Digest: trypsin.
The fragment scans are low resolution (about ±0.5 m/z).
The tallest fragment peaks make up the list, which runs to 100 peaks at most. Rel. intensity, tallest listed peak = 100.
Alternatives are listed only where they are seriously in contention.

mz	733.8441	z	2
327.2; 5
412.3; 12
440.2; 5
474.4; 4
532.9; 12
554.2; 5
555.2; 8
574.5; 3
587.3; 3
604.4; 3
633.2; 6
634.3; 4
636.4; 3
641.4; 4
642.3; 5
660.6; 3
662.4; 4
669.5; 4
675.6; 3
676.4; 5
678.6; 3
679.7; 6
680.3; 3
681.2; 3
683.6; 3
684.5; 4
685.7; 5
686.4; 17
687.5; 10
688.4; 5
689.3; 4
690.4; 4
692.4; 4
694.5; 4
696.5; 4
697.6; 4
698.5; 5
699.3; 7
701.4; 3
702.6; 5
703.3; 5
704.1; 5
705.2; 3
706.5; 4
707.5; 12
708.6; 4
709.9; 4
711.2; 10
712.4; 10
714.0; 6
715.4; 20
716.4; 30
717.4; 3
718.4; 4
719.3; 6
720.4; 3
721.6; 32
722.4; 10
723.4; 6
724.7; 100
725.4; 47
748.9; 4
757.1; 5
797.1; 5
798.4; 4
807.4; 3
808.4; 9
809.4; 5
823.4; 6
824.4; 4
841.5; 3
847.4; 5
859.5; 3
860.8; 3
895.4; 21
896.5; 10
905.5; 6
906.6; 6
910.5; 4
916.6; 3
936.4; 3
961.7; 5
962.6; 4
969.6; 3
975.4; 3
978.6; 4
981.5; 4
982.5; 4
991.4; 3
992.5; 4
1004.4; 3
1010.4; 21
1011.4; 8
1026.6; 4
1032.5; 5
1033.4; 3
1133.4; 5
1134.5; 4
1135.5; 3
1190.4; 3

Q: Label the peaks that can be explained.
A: {"y4": 474.4, "y6": 721.6, "y7": 808.4, "y8": 895.4, "y9": 1010.4, "y6-18": 703.3, "y9-18": 992.5, "b4-17": 327.2, "b5-17": 440.2, "b6-18": 554.2, "b6-17": 555.2, "b7-17": 642.3, "b10-18": 975.4, "b12-17": 1190.4, "prec-18^2": 724.7, "y7 13C": 809.4, "y8 13C": 896.5, "y9 13C": 1011.4}

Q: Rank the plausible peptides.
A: QGTGLDSSSC[Carbamidomethyl]DVLK - very high

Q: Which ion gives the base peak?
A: At m/z 724.7: prec-18^2, corresponding to the whole peptide after loss of water.